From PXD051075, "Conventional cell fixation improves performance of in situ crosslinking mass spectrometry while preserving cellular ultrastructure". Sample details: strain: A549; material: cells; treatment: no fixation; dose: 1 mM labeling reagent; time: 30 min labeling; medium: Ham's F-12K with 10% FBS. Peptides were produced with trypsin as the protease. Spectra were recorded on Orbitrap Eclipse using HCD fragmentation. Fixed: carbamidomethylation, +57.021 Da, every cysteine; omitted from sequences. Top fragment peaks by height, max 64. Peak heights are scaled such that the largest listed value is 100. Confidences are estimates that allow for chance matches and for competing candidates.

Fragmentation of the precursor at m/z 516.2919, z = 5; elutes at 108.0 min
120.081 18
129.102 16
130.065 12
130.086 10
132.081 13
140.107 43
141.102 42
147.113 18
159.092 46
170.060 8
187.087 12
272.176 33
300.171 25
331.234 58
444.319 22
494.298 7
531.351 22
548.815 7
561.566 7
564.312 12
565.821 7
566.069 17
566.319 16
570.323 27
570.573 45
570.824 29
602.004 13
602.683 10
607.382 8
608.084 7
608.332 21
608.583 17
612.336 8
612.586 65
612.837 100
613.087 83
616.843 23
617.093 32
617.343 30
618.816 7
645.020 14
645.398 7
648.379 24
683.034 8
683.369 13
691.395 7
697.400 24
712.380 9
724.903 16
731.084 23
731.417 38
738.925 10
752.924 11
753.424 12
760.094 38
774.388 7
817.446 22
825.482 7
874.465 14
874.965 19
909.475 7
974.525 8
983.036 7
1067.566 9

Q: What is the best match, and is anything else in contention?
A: LWSTFHRPELVRPALENSLK[Propionyl]K
Confidence in the match: very likely, 90%
Next best: none found

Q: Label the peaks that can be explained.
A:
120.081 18 imm F
129.102 16 y1-H2O
130.065 12 ?
130.086 10 y1-NH3
132.081 13 ?
140.107 43 ?
141.102 42 ?
147.113 18 y1
159.092 46 imm W
170.060 8 ?
187.087 12 ?
272.176 33 a2
300.171 25 b2
331.234 58 y2
444.319 22 y3
494.298 7 ?
531.351 22 y4
548.815 7 ?
561.566 7 ?
564.312 12 b14^3
565.821 7 ?
566.069 17 ?
566.319 16 ?
570.323 27 ?
570.573 45 ?
570.824 29 ?
602.004 13 b15^3
602.683 10 ?
607.382 8 ?
608.084 7 ?
608.332 21 ?
608.583 17 ?
612.336 8 ?
612.586 65 ?
612.837 100 ?
613.087 83 ?
616.843 23 ?
617.093 32 ?
617.343 30 ?
618.816 7 ?
645.020 14 b16^3
645.398 7 y5
648.379 24 y16^3
683.034 8 b17^3
683.369 13 b17^3 isotope
691.395 7 ?
697.400 24 y17^3
712.380 9 ?
724.903 16 ?
731.084 23 y18^3
731.417 38 y18^3 isotope
738.925 10 ?
752.924 11 ?
753.424 12 ?
760.094 38 y19^3
774.388 7 ?
817.446 22 ?
825.482 7 y14^2
874.465 14 ?
874.965 19 ?
909.475 7 ?
974.525 8 ?
983.036 7 ?
1067.566 9 b18^2